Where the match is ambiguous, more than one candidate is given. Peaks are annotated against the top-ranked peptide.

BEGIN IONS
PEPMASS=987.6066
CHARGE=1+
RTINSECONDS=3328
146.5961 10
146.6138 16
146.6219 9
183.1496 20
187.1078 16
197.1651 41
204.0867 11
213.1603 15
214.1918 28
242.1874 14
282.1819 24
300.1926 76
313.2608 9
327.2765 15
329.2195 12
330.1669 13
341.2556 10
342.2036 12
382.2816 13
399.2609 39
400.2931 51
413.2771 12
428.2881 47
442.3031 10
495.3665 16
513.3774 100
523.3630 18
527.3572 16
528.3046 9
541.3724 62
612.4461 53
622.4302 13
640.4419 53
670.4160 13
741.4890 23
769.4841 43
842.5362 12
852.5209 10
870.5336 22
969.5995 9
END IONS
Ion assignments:
b2: 242.1874
b3: 329.2195
b4: 428.2881
b5: 541.3724
b6: 640.4419
b7: 769.4841
b8: 870.5336
y3-H2O: 330.1669
b5-H2O: 523.3630
b6-H2O: 622.4302
b8-H2O: 852.5209
a2: 214.1918
a4: 400.2931
a5: 513.3774
a6: 612.4461
a7: 741.4890
a8: 842.5362
p-H2O: 969.5995
int. ISV-H2O: 282.1819
int. ISV: 300.1926
int. IVE: 342.2036
int. SVIV: 399.2609
int. ISVI: 413.2771
Top candidate: KISVIVETV
P(correct): 0.99
Alternatives: -
Chemical formula: C45H82N10O14
Theoretical neutral mass: 986.6012 Da
Explained intensity: 75%
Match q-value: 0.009
From protein: Dolichyl-diphosphooligosaccharide--protein glycosyltransferase subunit 1 (RPN1, P04843)
Protein positions: 126-134
Protein's organism: Homo sapiens
Measured neutral mass: 986.599 Da
Order not shown by the fragments: K1-I2

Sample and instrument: The sample material stems from Homo sapiens. Sample details: run type: fraction series; strain: SK-N-MC expressing HLA-A*02:01; material: cells; health: Ewing sarcoma; treatment: untreated; extract: HLA class I peptides (bb7.2 immunoprecipitation); fraction: 10. No protease digestion was performed before the peptides were measured. The peptides were measured on Orbitrap Fusion.